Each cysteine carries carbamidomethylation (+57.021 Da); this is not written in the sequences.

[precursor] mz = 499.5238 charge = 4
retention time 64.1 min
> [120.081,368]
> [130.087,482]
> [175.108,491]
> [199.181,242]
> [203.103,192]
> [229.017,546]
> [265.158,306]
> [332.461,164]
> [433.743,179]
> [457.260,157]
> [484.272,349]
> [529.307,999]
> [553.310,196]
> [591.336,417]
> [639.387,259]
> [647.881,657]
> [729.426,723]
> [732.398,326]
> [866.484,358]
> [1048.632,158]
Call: IRTLNADLMTLSHREPK
P(correct): 60%
Next best: something else (40%)
Explained peaks:
| m/z | ion |
|---|---|
| 529.307 | y4 |
| 265.158 | y4 2+ |
| 866.484 | y7 |
| 433.743 | y7 2+ |
| 484.272 | y8 2+ |
| 130.087 | y1-NH3 |

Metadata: The sample derives from Homo sapiens. The sample: material: frontal cortex; clinical group: Alzheimer's disease. Proteins were cut into peptides with trypsin. Instrument: Orbitrap Eclipse (fragmentation by HCD).